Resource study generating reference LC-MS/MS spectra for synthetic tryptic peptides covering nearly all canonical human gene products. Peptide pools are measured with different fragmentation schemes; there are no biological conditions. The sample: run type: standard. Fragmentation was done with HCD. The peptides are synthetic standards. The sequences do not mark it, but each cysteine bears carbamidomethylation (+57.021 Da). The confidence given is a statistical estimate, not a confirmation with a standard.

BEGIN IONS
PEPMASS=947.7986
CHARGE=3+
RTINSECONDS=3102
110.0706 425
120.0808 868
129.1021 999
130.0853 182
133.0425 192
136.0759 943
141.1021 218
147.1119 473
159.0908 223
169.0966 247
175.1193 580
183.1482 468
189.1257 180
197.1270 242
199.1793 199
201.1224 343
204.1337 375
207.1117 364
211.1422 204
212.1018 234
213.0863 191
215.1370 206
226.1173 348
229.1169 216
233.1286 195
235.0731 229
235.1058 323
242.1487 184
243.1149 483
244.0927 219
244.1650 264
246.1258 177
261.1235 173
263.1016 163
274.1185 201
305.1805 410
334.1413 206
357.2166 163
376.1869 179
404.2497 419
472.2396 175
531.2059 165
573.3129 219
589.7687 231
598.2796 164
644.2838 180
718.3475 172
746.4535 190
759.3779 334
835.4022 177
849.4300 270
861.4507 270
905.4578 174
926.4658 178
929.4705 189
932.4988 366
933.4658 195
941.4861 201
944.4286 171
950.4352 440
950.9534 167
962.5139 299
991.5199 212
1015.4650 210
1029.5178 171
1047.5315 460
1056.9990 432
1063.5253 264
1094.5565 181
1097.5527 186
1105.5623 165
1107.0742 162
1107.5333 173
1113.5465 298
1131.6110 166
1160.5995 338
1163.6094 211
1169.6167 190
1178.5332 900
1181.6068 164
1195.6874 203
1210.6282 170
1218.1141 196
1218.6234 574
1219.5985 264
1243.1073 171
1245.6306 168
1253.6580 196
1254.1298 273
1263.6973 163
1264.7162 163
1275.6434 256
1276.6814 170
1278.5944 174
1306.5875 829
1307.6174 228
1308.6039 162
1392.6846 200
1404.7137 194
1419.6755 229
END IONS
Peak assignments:
147.1119 y1 +K
204.1337 y2 +G
305.1805 y3 +T
404.2497 y4 +V
746.4535 y8
861.4507 y9 +D
932.4988 y10 +A
1047.5315 y11 +D
1160.5995 y12 +I
1275.6434 y13 +D
235.1058 b2 +YA
835.4022 b7
950.4352 b8 +D
1063.5253 b9 +L
1178.5332 b10 +D
589.7687 b10²⁺
1306.5875 b11 +Q
1419.6755 b12 +I
129.1021 y1-H2O
130.0853 y1-NH3
1029.5178 y11-H2O
1404.7137 y14-H2O
207.1117 a2
1278.5944 a11
242.1487 internal GAI
376.1869 internal IFD
120.0808 immonium F
136.0759 immonium Y
Ranking:
#1 YAIDRESDLDQIFDIDADTGAIVTGK [almost certain, 99%]
Mods: none
Monoisotopic mass: 2840.3716 Da
Share of listed intensity explained: 40%
Bonds covered: 17 of 25
Measured neutral mass: 2840.374 Da